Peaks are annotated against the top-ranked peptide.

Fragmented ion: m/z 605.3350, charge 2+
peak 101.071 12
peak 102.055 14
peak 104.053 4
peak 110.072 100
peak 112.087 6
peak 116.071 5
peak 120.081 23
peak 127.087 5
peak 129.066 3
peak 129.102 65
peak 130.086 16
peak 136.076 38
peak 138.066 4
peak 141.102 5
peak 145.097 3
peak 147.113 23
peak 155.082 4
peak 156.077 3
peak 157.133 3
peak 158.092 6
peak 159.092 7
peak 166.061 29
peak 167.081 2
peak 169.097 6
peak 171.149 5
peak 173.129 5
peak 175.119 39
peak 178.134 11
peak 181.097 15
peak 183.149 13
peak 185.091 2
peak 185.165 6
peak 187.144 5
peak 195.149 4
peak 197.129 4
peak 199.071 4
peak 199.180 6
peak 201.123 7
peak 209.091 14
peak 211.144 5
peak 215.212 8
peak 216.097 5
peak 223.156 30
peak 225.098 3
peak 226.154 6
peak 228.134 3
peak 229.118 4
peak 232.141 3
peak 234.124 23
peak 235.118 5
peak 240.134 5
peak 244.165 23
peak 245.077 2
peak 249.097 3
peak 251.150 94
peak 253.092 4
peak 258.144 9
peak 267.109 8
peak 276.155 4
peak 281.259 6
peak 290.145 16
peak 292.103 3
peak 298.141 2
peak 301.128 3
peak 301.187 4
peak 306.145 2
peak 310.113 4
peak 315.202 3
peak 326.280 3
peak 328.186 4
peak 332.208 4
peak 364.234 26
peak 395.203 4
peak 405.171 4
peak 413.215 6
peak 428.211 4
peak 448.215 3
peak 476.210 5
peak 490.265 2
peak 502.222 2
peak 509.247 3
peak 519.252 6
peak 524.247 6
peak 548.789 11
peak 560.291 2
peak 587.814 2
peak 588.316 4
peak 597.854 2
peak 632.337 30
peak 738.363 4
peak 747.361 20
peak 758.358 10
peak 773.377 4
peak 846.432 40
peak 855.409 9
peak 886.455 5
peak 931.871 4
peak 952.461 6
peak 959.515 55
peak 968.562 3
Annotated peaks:
175.119: y1
448.215: y4
519.252: y5
632.337: y6
747.361: y7
846.432: y8
959.515: y9
548.789: y10++
251.150: b2
364.234: b3
158.092: y1-NH3
502.222: y5-NH3
223.156: a2
101.071: int(AG-CO)
129.066: int(AG)
201.123: int(DL-CO)
216.097: int(AGS)
229.118: int(DL)
328.186: int(LVD)
102.055: imm E
110.072: imm H
112.087: imm R-NH3
Top hit: LHLVDLAGSER [0.98]
Modifications: none
Precursor error: +3.4 ppm
Bond coverage: 8 of 10
Stretches of unproven order: G8-E10

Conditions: Taxonomy: Homo sapiens. Immunoprecipitation with anti-PAX8, anti-HIF2A or rabbit IgG; on-bead trypsin digestion, C18 cleanup, Dionex Ultimate 3000 UHPLC coupled to Q Exactive. Conditions of this sample: material: cells; health: clear cell renal cell carcinoma; treatment: anti-PAX8 pull-down. The protease used was trypsin. The mass spectrometer used was Q Exactive, with HCD as the fragmentation method.